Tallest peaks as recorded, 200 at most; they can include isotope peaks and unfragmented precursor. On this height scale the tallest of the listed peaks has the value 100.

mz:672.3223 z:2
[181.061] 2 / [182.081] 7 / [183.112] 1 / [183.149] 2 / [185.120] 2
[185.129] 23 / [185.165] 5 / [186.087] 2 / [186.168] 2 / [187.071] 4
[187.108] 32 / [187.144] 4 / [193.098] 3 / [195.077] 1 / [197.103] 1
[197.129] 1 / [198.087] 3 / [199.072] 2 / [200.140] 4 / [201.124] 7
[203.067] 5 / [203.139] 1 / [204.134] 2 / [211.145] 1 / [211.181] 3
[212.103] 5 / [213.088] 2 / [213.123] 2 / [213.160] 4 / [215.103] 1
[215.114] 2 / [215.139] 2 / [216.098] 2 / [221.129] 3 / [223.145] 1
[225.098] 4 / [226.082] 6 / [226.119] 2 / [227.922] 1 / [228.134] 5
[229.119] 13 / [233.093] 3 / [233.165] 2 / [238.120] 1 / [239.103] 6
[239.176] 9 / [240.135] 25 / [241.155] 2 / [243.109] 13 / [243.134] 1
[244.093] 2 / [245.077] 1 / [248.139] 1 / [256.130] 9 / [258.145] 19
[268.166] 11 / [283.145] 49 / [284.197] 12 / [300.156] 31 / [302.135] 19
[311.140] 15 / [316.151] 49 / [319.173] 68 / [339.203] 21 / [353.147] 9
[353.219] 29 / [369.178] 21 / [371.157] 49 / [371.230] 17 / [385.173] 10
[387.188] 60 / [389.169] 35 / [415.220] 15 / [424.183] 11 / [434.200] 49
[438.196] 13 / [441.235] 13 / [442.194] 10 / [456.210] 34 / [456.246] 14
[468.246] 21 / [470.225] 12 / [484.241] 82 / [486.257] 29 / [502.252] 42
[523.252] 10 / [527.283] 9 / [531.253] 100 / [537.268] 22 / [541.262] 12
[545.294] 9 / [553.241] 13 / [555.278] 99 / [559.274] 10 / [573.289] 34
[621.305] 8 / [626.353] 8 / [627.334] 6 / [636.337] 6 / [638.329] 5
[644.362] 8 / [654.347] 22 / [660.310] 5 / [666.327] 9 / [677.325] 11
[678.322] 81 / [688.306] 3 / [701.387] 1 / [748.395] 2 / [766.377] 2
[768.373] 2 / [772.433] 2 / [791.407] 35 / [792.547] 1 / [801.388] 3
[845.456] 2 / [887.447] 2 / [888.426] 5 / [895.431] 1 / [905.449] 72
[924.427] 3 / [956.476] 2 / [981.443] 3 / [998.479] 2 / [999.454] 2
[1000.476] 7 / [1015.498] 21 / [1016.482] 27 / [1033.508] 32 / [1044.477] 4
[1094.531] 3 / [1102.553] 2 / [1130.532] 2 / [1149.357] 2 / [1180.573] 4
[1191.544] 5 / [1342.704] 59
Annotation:
m/z 319.173: y3
m/z 434.200: y4
m/z 531.253: y5
m/z 678.322: y6
m/z 791.407: y7
m/z 905.449: y8
m/z 1033.508: y9
m/z 1180.573: y10
m/z 311.140: b2
m/z 553.241: b4
m/z 666.327: b5
m/z 660.310: y6-H2O
m/z 887.447: y8-H2O
m/z 888.426: y8-NH3
m/z 1015.498: y9-H2O
m/z 1016.482: y9-NH3
m/z 283.145: a2
m/z 638.329: a5
Proposed peptide: YFQNIFPN(deam)GSR
Estimated confidence: 99%
Molecular formula: C62H86N16O18
Mass error: -0.4 ppm
Explained intensity: 31%
Source protein: Urea amidolyase (DUR1,2, P32528)
Taxon: Saccharomyces cerevisiae
Measured neutral mass: 1342.630 Da
Residues the ladder does not order: G9-R11

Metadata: Organism of origin: Saccharomyces cerevisiae. Conditions of this sample: material: affinity pull-down eluate. Peptides were produced with trypsin as the protease. Spectra were acquired on Orbitrap Fusion Lumos. Fragments with a clear isotope pattern were recalculated as singly charged ions.